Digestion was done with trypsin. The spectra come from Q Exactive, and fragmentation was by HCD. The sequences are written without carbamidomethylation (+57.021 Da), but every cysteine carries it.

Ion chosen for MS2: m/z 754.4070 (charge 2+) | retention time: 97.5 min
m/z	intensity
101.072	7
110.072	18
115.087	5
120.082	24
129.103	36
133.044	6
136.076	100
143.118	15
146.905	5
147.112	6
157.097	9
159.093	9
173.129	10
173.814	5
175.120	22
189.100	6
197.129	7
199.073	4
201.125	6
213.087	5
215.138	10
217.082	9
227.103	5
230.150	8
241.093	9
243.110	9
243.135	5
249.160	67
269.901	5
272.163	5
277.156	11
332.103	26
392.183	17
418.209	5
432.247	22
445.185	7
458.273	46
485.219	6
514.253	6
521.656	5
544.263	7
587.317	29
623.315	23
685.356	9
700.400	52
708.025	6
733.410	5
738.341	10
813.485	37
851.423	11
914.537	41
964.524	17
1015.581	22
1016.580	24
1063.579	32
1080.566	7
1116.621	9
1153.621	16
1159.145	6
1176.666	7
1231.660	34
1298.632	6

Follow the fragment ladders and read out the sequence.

From precursor m/z 754.4070 and charge 2+, the neutral mass comes to 1506.799 Da.

y-ion ladder, read starting at the C-terminus, from H2O plus a proton (19.018):
y1 175.120: +156.102 = R
y? 458.273: +283.153 = an unassigned stretch
y? 587.317: +129.044 = E
y? 700.400: +113.083 = L/I
y? 813.485: +113.085 = L/I
y? 914.537: +101.052 = T
y? 1015.581: +101.044 = T
y? 1116.621: +101.040 = T
y? 1231.660: +115.039 = D
Spacing between the final y ion and MH+: 276.15 = possibly L/I + Y

Take a proton (1.007) as the start and read the b series from the N-terminus:
b2 277.156: +276.149 = possibly L/I + Y
b3 392.183: +115.027 = D

Partial sequence: <gap 276.149>DTTTLLE<gap 283.153>R. Each L may be isoleucine.

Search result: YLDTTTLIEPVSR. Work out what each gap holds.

Gap 276.149 -> YL (276.147)
Gap 283.153 -> PVS (283.153)
Its calculated mass is 1506.793 Da, and the precursor gives 1506.799.

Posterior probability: 99%
Marked peaks: 136.076 -> Imm-Y, 175.120 -> y1, 197.129 -> internal PV, 199.073 -> internal DT-H2O, 215.138 -> internal TL, 217.082 -> internal DT, 227.103 -> internal EP, 243.135 -> internal IE, 249.160 -> a2, 277.156 -> b2, 392.183 -> b3, 458.273 -> y4, 587.317 -> y5, 700.400 -> y6, 813.485 -> y7, 914.537 -> y8, 1015.581 -> y9, 1016.580 -> y9 isotope, 1116.621 -> y10, 1231.660 -> y11